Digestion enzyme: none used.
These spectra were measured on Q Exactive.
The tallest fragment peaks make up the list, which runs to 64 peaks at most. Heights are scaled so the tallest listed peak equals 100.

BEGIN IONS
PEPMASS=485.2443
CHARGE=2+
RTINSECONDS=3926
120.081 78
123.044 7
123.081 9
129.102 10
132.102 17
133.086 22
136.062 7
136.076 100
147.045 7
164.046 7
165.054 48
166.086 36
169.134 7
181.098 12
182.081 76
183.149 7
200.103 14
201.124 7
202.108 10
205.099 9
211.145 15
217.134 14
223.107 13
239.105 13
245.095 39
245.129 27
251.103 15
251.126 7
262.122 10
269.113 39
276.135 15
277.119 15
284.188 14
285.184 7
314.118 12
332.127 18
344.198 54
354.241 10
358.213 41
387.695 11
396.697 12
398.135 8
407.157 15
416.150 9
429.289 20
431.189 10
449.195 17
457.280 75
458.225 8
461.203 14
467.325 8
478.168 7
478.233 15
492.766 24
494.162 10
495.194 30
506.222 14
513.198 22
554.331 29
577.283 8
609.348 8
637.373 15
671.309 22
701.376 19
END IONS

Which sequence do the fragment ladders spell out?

Taking the precursor at m/z 485.2443 with its charge of 2+, we get a neutral mass of 968.474 Da.

Stepping through the y ions from the C-terminus, beginning from water plus a proton (19.018):
y1 182.081: +163.063 = Y
y2 269.113: +87.032 = S
y3 416.150: +147.037 = M(+15.99)
y4 513.198: +97.048 = P
Whole peptide (MH+) minus the last y ion: 456.28 = an unassigned stretch

b ladder, starting at 1.007 for a proton, read from the N-terminus:
b2 211.145: +210.138 = a gap that fits L/I + P (order open)
b3 358.213: +147.068 = F
b4 457.280: +99.067 = V
b5 554.331: +97.051 = P
b6 701.376: +147.045 = M(+15.99)
What remains between the final b ion and the whole peptide (MH+, less water)? 250.09 = a gap that fits C + F, or S + Y (order open)

Putting the steps together: [210.138 Da]FVPM[Oxidation]SY. This is not a full sequence.

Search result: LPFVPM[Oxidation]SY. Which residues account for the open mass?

210.138 = LP (calculated 210.137)
Its calculated mass is 968.468 Da, and the precursor gives 968.474.

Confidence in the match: 0.99
Annotation:
182.081: y1
269.113: y2
416.150: y3
513.198: y4
211.145: b2
358.213: b3
457.280: b4
554.331: b5
701.376: b6
251.103: y2-H2O
398.135: y3-H2O
495.194: y4-H2O
637.373: b6-CH4SO
183.149: a2
429.289: a4
217.134: int(PF-CO)
245.095: int(PM[Oxidation])
245.129: int(PF)
314.118: int(PM[Oxidation]S-H2O)
332.127: int(PM[Oxidation]S)
344.198: int(PFV)
120.081: F immonium
136.076: Y immonium